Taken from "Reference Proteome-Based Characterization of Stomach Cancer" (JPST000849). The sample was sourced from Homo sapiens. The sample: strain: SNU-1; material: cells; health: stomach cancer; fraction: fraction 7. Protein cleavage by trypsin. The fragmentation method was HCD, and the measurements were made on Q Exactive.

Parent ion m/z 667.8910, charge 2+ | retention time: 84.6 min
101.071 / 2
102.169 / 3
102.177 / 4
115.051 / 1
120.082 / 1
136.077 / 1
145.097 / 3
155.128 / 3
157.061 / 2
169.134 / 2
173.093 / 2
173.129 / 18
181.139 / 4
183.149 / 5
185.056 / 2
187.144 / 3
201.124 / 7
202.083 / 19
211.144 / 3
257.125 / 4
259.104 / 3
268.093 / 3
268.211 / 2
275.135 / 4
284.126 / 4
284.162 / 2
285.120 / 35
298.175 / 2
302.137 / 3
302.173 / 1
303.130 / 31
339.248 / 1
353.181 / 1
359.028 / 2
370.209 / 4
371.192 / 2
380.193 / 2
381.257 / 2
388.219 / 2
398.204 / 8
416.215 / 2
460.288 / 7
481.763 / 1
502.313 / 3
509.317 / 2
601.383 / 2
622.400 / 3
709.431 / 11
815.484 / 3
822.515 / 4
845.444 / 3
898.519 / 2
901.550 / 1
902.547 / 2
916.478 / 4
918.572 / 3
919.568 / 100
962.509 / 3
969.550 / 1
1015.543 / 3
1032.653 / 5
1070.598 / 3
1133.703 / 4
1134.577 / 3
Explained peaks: 101.07 (imm Q); 173.13 (internal IS-28); 181.14 (y1); 183.15 (internal LP-28); 185.06 (b2-17); 201.12 (internal IS); 202.08 (b2); 211.14 (internal LP); 275.14 (a3); 285.12 (b3-18); 298.18 (internal PIS); 303.13 (b3); 381.26 (y3); 388.22 (a4); 398.20 (b4-18); 416.22 (b4); 460.29 (y8(2+)); 509.32 (y4); 622.40 (y5); 709.43 (y6); 822.52 (y7); 901.55 (y8-18); 902.55 (y8-17); 919.57 (y8); 1032.65 (y9); 1133.70 (y10)
ID: SNTLPISLQSIR(+6)
Probability correct: 99%
Mods: a heavy SILAC label on R12
Matched intensity: 76%
Backbone bonds with an ion: 9 of 11
Measured neutral mass: 1333.767 Da